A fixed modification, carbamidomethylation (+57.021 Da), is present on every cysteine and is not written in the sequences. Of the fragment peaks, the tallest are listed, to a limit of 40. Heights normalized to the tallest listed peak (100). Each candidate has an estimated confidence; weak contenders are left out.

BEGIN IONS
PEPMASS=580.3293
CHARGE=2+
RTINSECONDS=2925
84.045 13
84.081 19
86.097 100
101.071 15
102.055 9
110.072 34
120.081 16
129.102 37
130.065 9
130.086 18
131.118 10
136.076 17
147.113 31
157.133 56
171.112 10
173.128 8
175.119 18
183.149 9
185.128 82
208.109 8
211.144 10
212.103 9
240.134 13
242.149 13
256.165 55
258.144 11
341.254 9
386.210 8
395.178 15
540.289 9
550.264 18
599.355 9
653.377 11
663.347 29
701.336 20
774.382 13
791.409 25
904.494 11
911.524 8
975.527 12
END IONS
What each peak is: 84.045 is imm(Q-NH3) | 84.081 is imm(K-NH3) | 86.097 is imm(L/I) | 101.071 is imm(Q) | 129.102 is y1-H2O | 130.086 is y1-NH3 | 147.113 is y1 | 157.133 is a2 | 185.128 is b2 | 242.149 is internal LQ | 256.165 is b3 | 258.144 is y2-NH3 | 550.264 is y4 | 663.347 is y5 | 774.382 is y6-NH3 | 791.409 is y6 | 904.494 is y7 | 911.524 is y8-CH4SO | 975.527 is y8
Leading candidate: LAALQLM[Oxidation]QQK 99%
Monoisotopic mass: 1158.6431 Da
Mass error: +0.8 ppm
Explained intensity: 68%
Order taken from the database: L1-A2, M7-Q9

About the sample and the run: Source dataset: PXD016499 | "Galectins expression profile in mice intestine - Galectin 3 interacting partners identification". Organism: Mus musculus. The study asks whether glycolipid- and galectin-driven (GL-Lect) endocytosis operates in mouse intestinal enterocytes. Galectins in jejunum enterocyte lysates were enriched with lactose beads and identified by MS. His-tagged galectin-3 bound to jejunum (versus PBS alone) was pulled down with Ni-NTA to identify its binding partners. Recorded for this sample: strain: C57BL/6; material: jejunum enterocytes. Proteins were subjected to digestion with trypsin. MS2 fragmentation method: HCD.